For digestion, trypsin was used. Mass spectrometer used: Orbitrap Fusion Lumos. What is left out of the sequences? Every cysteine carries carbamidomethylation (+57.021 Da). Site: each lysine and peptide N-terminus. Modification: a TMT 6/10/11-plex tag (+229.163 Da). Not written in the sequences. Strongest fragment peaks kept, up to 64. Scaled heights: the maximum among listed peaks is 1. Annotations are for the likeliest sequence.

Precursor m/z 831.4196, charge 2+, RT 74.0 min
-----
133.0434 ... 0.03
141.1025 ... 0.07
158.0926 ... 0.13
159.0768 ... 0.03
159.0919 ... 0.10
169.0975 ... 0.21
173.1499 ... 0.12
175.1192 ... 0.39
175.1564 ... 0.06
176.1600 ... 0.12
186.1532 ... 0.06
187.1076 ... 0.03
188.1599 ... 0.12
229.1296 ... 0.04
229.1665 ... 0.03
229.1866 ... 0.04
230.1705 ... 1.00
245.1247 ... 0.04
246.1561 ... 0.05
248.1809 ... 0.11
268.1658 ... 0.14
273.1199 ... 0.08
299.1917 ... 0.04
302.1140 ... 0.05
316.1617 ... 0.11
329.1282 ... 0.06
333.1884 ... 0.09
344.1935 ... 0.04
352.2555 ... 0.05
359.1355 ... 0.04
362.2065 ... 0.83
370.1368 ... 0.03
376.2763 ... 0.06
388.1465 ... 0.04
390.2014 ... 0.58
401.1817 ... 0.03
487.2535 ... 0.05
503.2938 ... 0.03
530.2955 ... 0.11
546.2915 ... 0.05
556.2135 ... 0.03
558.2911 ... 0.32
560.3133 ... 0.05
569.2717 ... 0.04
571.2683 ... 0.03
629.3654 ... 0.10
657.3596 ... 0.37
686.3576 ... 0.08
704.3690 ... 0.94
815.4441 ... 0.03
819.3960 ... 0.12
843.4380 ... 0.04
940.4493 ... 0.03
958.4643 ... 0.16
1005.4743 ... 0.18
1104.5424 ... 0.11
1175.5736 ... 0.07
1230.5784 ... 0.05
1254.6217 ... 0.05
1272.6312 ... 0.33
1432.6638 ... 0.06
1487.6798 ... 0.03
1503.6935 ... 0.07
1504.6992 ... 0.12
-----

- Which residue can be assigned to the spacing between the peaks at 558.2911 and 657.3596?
  Gap of 99.0685 observed, consistent with residue mass 99.0684 for valine (V).

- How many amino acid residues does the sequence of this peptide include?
  14 residues in total.

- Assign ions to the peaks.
  175.1192: y(1); 246.1561: y(2); 333.1884: y(3); 503.2938: y(5); 560.3133: y(6); 704.3690: y(8); 819.3960: y(9); 1005.4743: y(10); 1104.5424: y(11); 1175.5736: y(12); 1272.6312: y(13); 390.2014: b(1); 487.2535: b(2); 558.2911: b(3); 657.3596: b(4); 843.4380: b(5); 958.4643: b(6); 1230.5784: b(10); 158.0926: y(1)-NH3; 229.1296: y(2)-NH3; 316.1617: y(3)-NH3; 686.3576: y(8)-H2O; 1254.6217: y(13)-H2O; 940.4493: b(6)-H2O; 362.2065: a(1); 530.2955: a(3); 629.3654: a(4); 815.4441: a(5); 141.1025: PA-CO internal; 159.0768: SA internal; 169.0975: PA internal; 187.1076: VS internal; 268.1658: PAV internal; 273.1199: GSGA internal; 302.1140: WN[Deamidated] internal; 359.1355: WN[Deamidated]G internal; 401.1817: VWN[Deamidated] internal; 569.2717: PAVWN[Deamidated] internal; 133.0434: immonium C(cam); 159.0919: immonium W; 230.1705: cleaved tag

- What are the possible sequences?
  CPAVWN[Deamidated]GSGAVSAR
Chance of being right: 99%
Could also be: none

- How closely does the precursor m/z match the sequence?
  Error in ppm: +3.1 (calculated m/z 831.4170).

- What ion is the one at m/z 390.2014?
  m/z 390.2014 is due to b(1), that is, the first residue (C), charge 1+.

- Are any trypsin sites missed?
  It has none.